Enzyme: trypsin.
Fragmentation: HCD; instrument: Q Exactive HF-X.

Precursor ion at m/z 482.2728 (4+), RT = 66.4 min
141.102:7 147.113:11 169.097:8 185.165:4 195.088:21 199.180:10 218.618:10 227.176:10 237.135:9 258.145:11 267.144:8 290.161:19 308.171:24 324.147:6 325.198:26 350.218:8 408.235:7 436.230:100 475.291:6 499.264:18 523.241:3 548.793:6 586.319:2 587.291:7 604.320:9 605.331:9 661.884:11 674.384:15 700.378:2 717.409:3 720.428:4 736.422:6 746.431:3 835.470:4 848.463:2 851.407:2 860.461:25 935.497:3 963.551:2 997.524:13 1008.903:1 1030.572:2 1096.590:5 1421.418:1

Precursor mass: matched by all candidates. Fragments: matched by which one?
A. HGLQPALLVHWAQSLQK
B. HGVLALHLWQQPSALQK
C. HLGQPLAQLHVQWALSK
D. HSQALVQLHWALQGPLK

Option A. Number of matched b and y ions: 16 for A, 2 for B, 7 for C and 1 for D.

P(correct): 0.99
Explained peaks: 147.113 (y1), 475.291 (y4), 674.384 (y6), 860.461 (y7), 997.524 (y8), 499.264 (y8²⁺), 1096.590 (y9), 548.793 (y9²⁺), 661.884 (y11²⁺), 195.088 (b2), 308.171 (b3), 436.230 (b4), 218.618 (b4²⁺), 267.144 (b5²⁺), 604.320 (b6), 717.409 (b7), 258.145 (y2-NH3), 290.161 (b3-H2O), 587.291 (b6-NH3), 700.378 (b7-NH3), 408.235 (a4), 141.102 (internal-PA-CO), 169.097 (internal-PA), 199.180 (internal-LL-CO), 227.176 (internal-LL), 237.135 (internal-VH), 324.147 (internal-HW), 350.218 (internal-LVH), 523.241 (internal-HWAQ)